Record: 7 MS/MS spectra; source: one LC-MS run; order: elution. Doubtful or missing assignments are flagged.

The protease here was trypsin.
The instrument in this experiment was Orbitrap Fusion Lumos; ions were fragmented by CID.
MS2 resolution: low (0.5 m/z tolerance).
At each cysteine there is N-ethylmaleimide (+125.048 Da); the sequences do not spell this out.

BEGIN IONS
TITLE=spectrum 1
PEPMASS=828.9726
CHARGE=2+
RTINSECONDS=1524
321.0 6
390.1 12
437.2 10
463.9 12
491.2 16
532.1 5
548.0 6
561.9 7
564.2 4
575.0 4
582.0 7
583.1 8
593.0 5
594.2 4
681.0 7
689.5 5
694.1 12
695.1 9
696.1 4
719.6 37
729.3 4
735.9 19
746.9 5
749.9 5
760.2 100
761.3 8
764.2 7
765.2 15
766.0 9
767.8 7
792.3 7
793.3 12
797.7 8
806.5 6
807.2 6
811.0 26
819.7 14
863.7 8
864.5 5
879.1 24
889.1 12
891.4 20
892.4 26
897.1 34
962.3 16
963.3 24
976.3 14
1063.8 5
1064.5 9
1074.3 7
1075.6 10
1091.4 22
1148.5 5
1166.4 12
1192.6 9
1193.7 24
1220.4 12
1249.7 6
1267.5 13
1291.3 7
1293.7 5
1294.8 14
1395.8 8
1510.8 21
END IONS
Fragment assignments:
463.9: y4+
593.0: y5+ +E
694.1: y6+ +T
765.2: y7+ +A
1074.3: y10+ +PLV
729.3: y13++ +VRQ
582.0: b5+
792.3: b7+ +PL
891.4: b8+ +V
962.3: b9+ +A
1192.6: b11+ +TE
1293.7: b12+ +T
575.0: y5-H2O+
437.2: b4-NH3+
564.2: b5-H2O+
766.0: y7+ isotope
Top hit: VVVRQPLVATETTDK at M+1 0.99
Modified residues: none

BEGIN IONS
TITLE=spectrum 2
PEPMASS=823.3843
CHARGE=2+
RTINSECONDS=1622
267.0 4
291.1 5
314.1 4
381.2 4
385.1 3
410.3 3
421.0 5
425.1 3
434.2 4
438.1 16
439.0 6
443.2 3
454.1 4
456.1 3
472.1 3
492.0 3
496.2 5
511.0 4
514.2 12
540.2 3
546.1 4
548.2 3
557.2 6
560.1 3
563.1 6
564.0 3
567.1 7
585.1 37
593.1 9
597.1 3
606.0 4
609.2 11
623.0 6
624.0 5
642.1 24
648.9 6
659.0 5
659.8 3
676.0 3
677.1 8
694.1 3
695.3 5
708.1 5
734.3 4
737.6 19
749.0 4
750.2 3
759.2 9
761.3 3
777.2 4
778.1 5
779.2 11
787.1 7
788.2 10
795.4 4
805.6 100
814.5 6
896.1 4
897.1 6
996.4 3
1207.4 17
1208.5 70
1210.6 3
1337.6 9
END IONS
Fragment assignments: no ion series assigned
Top hit: no confident match

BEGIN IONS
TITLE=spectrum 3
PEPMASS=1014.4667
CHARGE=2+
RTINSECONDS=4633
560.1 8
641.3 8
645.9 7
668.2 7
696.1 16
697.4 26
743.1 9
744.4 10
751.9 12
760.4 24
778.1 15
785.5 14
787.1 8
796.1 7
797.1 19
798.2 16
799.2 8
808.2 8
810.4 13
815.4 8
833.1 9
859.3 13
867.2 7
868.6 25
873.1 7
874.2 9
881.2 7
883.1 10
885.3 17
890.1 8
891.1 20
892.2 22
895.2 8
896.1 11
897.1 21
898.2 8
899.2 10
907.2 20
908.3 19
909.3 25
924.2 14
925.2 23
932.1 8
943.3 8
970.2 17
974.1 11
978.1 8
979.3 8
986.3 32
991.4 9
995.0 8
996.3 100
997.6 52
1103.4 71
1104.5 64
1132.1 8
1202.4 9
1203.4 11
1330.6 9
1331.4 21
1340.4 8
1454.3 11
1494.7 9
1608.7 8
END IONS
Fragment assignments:
696.1: y6+
859.3: y7+ +Y
1103.4: y9+ +PF
1202.4: y10+ +V
1330.6: y11+ +Q
868.6: y14++ +QNY
697.4: b5+
924.2: b7+ +QV
1331.4: b10+ +PFY
808.2: b6-NH3+
907.2: b7-NH3+
797.1: a6+
Top hit: YQQNYQVPFYESDAFK at M+1 0.75

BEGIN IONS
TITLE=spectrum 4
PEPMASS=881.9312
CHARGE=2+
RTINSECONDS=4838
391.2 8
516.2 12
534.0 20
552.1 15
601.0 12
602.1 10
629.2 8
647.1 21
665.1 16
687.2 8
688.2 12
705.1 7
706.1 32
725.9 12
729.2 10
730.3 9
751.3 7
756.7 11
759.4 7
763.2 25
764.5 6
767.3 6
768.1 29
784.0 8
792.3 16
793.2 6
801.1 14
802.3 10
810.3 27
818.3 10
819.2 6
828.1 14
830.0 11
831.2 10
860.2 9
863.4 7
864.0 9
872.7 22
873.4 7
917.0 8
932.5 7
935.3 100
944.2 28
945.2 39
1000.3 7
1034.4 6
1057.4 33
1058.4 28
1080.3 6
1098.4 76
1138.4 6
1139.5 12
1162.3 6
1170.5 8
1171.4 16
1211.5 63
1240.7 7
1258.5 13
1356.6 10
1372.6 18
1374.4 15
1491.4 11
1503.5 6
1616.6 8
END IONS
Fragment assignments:
730.3: y5+
831.2: y6+ +T
945.2: y7+ +N
1058.4: y8+ +L
1171.4: y9+ +L
1258.5: y10+ +S
391.2: b3+ +NLY
818.3: b7+
932.5: b8+ +N
1240.7: y10-H2O+
759.4: y12-H2O++
688.2: b6-NH3+
1372.6: y11+ or b11-H2O+
872.7: parent-H2O++
819.2: b7+ isotope
Top hit: NLYNSLLNTQ(+0.98)CTPR 0.50; NLYNSLLN(+0.98)TQCTPR 0.25; NLYNSLLNTQCTPR at M+1 0.05; NLYN(+0.98)SLLNTQCTPR 0.05
The 1 Da shift has two readings: isotope or deamidation.

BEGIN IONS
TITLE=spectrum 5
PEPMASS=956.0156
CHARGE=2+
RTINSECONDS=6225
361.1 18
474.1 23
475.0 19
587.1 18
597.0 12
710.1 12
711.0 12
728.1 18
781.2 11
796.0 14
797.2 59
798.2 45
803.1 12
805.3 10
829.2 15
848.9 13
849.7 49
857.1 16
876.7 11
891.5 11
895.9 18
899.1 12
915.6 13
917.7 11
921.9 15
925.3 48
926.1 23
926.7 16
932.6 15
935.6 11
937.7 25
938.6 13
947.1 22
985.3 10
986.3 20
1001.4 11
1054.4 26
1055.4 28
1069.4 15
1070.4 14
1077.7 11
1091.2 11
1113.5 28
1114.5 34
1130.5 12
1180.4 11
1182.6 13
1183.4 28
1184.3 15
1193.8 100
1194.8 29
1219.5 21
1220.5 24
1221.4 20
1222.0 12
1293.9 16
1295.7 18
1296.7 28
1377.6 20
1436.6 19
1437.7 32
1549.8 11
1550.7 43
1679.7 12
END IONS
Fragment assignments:
361.1: y3+ +EGR
474.1: y4+ +I
797.2: y7+ +PLL
925.3: y8+ +Q
1054.4: y9+ +E
1182.6: y10+ +Q
1295.7: y11+ +L
728.1: b7+
985.3: b9+ +QE
1113.5: b10+ +Q
1436.6: b13+ +PLL
1549.8: b14+ +I
1377.6: y12-NH3+
587.1: y5+ or a6+
Top hit: TADLDVLQEQPLLIEGR at M+1 0.99
Modified residues: none

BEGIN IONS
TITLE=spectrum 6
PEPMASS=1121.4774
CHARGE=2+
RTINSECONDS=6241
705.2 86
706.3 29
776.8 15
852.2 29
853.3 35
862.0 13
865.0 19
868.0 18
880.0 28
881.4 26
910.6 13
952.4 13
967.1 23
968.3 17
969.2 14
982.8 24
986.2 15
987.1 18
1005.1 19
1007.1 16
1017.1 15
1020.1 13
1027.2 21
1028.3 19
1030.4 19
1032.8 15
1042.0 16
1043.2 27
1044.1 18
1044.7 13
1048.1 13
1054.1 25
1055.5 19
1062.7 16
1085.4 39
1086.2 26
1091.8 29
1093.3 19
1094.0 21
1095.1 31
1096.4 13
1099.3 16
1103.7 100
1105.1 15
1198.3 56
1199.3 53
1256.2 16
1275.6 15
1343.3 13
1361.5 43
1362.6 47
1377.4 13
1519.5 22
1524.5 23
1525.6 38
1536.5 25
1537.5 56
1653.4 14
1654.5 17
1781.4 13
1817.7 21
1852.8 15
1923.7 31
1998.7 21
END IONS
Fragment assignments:
705.2: y7+
852.2: y8+ +F
967.1: y9+ +D
1054.1: y10+ +S
1198.3: y12+ +SG
1361.5: y13+ +Y
1524.5: y14+ +Y
1653.4: y15+ +E
880.0: b6+
1043.2: b7+ +Y
1536.5: b12+
1093.3: y11-H2O+
862.0: b6-H2O+
1256.2: b10-H2O+
1519.5: b12-NH3+
706.3: y7+ isotope
1044.1: b7+ isotope
1199.3: y12+ isotope
1654.5: y15+ isotope
Top hit: NYFYEYYSGSDFPFAADGK at M+1 0.85; N(+0.98)YFYEYYSGSDFPFAADGK 0.10
The 1 Da shift has two readings: isotope or deamidation.
Modified residues: none

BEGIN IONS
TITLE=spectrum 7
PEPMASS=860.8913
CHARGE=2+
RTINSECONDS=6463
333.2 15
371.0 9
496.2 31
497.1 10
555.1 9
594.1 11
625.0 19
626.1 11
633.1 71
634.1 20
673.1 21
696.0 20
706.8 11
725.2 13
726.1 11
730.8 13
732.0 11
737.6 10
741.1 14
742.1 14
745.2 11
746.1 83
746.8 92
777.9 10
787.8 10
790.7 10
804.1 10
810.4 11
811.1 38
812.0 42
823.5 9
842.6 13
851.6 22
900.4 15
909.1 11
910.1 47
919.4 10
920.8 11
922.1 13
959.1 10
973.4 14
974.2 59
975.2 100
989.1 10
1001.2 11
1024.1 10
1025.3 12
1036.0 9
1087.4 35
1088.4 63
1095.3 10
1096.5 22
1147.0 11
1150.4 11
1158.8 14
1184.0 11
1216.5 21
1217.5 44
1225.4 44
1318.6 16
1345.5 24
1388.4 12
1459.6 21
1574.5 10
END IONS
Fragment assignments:
333.2: y3+ +ADK
496.2: y4+ +Y
625.0: y5+ +E
696.0: y6+ +A
811.1: y7+ +D
974.2: y8+ +Y
1087.4: y9+ +I
1216.5: y10+ +E
1345.5: y11+ +Q(+0.98)
746.8: y12++ +F
910.1: b7+
1025.3: b8+ +D
1096.5: b9+ +A
1225.4: b10+ +E
1388.4: b11+ +Y
1459.6: b12+ +A
1574.5: b13+ +D
851.6: parent-H2O++
497.1: y4+ isotope
Top hit: DIFQ(+0.98)EIYDAEYADK 0.85
Modified residues: deamidation on Q4